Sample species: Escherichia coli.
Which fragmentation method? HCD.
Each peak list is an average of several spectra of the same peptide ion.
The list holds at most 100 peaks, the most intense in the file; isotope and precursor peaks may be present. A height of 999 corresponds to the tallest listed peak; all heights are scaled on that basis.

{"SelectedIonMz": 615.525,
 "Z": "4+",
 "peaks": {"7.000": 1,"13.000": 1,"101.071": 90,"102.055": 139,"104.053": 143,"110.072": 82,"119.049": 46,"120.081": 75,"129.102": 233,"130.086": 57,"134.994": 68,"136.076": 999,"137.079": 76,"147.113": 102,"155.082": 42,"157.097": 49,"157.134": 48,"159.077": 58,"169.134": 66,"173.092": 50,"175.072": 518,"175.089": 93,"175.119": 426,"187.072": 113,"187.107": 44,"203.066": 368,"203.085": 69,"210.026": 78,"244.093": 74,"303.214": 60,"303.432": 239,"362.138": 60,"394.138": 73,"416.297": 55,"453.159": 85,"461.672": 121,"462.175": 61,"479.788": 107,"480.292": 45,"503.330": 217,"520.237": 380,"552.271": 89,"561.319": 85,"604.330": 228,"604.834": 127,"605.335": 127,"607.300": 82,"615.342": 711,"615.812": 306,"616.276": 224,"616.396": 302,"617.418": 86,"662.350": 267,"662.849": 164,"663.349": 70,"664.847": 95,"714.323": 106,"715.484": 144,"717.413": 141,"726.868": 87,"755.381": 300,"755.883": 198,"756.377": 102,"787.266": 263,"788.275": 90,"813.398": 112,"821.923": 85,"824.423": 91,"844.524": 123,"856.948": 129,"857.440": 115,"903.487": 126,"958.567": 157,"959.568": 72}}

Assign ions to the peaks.
102.06: imm(E)
104.05: imm(M)
110.07: imm(H)
136.08: imm(Y)
137.08: imm(Y) isotope
159.08: internal-GE-CO
175.07: internal-DS-CO
175.12: y1
187.07: internal-GE
203.07: internal-DS
244.09: internal-NE
303.21: y2
394.14: b7 2+
416.30: y3
479.79: y8 2+
480.29: y8 2+ isotope
503.33: y4
561.32: y9 2+
662.35: y11 2+
662.85: y11 2+ isotope
663.35: y11 2+ 2nd isotope
715.48: y6
726.87: y12 2+
755.38: y13 2+
755.88: y13 2+ isotope
756.38: y13 2+ 2nd isotope
787.27: b7
788.28: b7 isotope
844.52: y7
958.57: y8
959.57: y8 isotope

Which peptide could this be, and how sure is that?
1. M(ox)DGHTDNYGEDSYNEVLSLKR	99%

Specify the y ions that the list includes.
y1, y2, y3, y4, y6, y7, y8, y9, y11, y12 and y13.